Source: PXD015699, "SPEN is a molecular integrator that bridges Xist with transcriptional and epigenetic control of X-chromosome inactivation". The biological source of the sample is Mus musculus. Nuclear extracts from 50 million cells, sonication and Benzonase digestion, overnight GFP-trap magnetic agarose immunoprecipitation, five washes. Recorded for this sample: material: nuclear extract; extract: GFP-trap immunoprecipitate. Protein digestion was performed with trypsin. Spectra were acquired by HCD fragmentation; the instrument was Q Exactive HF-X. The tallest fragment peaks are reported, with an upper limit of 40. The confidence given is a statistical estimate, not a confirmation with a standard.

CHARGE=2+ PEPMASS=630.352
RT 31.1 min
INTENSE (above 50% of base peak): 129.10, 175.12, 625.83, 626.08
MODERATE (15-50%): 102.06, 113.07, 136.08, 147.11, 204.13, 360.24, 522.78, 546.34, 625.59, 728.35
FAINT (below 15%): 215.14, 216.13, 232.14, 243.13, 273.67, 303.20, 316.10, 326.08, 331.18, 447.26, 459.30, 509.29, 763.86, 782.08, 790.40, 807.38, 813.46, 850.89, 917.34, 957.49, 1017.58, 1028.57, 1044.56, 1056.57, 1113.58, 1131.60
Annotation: {"147.11": "y1+ +K", "204.13": "y2+ +G", "303.20": "y3+ +V", "447.26": "y5+ +GS", "1017.58": "y10+", "509.29": "y10++", "243.13": "b2+ +IE", "813.46": "b7+", "957.49": "b9+ +GS", "1056.57": "b10+ +V", "1113.58": "b11+ +G", "129.10": "y1-H2O+", "215.14": "a2+", "1028.57": "a10+", "102.06": "imm. E"}
Call: IESDRVIGSVGK
P(correct): 90%
Modifications: none; Calculated mass: 1258.6881 Da; Explained intensity: 36%; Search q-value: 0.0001; Source protein: Integrator complex subunit 6 (Ints6, Q6PCM2); Neutral mass: 1258.689 Da